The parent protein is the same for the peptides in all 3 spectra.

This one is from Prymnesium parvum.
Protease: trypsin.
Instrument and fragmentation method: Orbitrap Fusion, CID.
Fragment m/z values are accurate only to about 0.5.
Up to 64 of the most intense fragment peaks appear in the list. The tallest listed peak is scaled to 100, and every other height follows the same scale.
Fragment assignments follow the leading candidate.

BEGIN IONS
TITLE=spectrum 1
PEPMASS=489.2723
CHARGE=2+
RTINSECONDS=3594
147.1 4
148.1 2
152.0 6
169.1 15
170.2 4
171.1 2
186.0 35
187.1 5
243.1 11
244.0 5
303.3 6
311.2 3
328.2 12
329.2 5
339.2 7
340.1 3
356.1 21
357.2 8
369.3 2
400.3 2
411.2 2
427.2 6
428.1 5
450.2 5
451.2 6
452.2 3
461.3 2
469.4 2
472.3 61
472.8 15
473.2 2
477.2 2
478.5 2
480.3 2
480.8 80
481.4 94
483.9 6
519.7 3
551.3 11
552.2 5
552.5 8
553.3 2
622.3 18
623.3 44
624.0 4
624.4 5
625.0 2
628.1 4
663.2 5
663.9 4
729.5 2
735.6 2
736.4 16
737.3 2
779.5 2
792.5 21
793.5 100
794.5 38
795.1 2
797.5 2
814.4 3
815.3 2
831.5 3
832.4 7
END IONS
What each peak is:
y1 +K: 147.1
y3 +GV: 303.3
y4 +F: 450.2
y5 +T: 551.3
y6 +A: 622.3
y8 +GL: 792.5
b2 +GQ: 186.0
b3 +G: 243.1
b4 +L: 356.1
b5 +A: 427.2
b9: 831.5
b2-NH3: 169.1
b4-NH3: 339.2
b9-NH3: 814.4
a4: 328.2
y5 isotope: 552.2
Sequence: GQGLATFGVK 99%

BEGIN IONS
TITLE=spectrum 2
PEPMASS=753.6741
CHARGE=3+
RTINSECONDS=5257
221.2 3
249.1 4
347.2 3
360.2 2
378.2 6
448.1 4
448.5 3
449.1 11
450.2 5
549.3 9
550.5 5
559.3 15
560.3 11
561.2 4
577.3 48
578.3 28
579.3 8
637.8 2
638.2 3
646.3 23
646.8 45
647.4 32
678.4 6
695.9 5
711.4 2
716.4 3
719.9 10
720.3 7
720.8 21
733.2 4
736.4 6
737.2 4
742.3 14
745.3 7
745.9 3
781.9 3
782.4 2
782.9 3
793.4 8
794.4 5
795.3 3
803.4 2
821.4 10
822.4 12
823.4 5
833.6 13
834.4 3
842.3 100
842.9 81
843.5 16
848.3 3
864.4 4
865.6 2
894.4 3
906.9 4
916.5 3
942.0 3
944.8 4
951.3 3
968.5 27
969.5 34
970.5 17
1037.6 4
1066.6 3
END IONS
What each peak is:
y3 +TAR: 347.2
y5 +TT: 549.3
y6 +E: 678.4
y8 +AD: 864.4
y10 +SD: 1066.6
y13 2+ +FPQ: 719.9
y15 2+ +PF: 842.3
b2 +TF: 249.1
b3 +E: 378.2
b4 +A: 449.1
b5 +Q: 577.3
b7 +PF: 821.4
b8 +F: 968.5
b3-H2O: 360.2
b5-H2O: 559.3
b7-H2O: 803.4
a2: 221.2
y12 2+ or a6: 646.3
Sequence: TFEAQPFFPQSDADETTTAR 99%

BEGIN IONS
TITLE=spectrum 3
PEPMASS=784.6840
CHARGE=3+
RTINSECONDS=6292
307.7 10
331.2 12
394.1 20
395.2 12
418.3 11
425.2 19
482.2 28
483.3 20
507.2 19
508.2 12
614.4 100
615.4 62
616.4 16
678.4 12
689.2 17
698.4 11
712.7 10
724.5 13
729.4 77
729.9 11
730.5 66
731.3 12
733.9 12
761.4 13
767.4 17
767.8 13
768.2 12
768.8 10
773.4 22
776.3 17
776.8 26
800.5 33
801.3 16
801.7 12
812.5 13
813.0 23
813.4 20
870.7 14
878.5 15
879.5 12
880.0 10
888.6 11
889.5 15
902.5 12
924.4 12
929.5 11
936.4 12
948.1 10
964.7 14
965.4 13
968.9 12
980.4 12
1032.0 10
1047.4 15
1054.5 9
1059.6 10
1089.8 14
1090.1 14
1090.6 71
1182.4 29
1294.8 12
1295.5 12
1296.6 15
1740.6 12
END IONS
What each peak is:
y3 +GVR: 331.2
y4 +S: 418.3
y6 +PV: 614.4
y6 2+: 307.7
y7 +D: 729.4
y8 +A: 800.5
y9 +E: 929.5
y18 2+: 980.4
b3 +DMF: 394.1
b4 +I: 507.2
b6 +GN: 678.4
b13 2+: 776.8
b14 2+ +A: 812.5
b20 2+: 1089.8
y8 isotope: 801.3
Sequence: DMFIGNNEMEIEEADPVSGVR 99%

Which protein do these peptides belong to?
Uncharacterized protein (AB1Y20_020885, A0AB34JUU1).

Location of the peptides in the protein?
GQGLATFGVK (116-125), TFEAQPFFPQSDADETTTAR (162-181), DMFIGNNEMEIEEADPVSGVR (183-203).

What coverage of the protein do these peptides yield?
The sequence coverage is 51 of 1169 residues, equal to 4%.